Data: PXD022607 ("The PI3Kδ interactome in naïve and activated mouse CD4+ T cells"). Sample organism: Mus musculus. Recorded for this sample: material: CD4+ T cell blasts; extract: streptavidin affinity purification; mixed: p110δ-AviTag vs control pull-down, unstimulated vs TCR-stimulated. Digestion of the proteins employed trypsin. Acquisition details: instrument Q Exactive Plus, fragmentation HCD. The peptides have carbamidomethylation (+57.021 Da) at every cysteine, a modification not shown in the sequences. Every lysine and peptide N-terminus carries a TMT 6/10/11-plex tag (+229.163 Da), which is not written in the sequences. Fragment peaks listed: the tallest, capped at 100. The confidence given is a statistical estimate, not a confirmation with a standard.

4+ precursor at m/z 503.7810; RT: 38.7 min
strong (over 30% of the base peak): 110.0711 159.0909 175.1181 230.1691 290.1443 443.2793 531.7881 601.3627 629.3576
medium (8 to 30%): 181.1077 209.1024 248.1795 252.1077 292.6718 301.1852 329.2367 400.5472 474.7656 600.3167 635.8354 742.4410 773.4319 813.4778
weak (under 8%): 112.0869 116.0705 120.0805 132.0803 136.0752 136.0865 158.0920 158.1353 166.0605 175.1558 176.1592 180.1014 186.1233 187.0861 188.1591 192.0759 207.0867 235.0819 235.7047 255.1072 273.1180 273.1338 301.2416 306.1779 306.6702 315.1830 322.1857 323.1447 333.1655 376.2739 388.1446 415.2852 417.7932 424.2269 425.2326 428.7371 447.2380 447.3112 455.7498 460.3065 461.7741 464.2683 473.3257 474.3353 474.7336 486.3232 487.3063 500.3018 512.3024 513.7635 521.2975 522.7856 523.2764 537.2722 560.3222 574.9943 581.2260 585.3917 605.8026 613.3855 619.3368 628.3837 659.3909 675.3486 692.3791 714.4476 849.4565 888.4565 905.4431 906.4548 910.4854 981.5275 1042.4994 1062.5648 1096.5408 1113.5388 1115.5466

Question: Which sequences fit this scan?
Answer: VNWLAHNVSKDN[+0.9840]R [99%]

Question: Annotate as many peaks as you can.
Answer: 110.0711 = imm. H; 112.0869 = imm. R-17; 158.0920 = y1-17; 159.0909 = imm. W; 175.1181 = y1; 181.1077 = int AH-28; 209.1024 = int AH; 230.1691 = tag ion; 252.1077 = int HN; 273.1180 = y2-17; 290.1443 = y2; 301.2416 = a1; 322.1857 = int LAH; 323.1447 = int AHN; 329.2367 = b1; 388.1446 = y3-17; 400.5472 = y8^3; 415.2852 = a2; 424.2269 = y9^3; 425.2326 = y5^2; 443.2793 = b2; 474.7656 = y6^2; 522.7856 = y7-18^2; 523.2764 = y7-17^2; 531.7881 = y7^2; 560.3222 = int SKD; 574.9943 = b11^3; 600.3167 = y8^2; 601.3627 = a3; 629.3576 = b3; 635.8354 = y9^2; 659.3909 = int VSKD; 675.3486 = int SKDN[+0.9840]; 692.3791 = y10^2; 714.4476 = a4; 742.4410 = b4; 813.4778 = b5; 849.4565 = y5; 910.4854 = b12-18^2; 1062.5648 = y7

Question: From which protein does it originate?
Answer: Phosphatidylinositol 4,5-bisphosphate 3-kinase catalytic subunit delta isoform (Pik3cd, O35904), residues 1030 to 1042; number of other genes with the same peptide: 1.

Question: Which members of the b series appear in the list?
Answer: b1, b2, b3, b4, b5 and b11.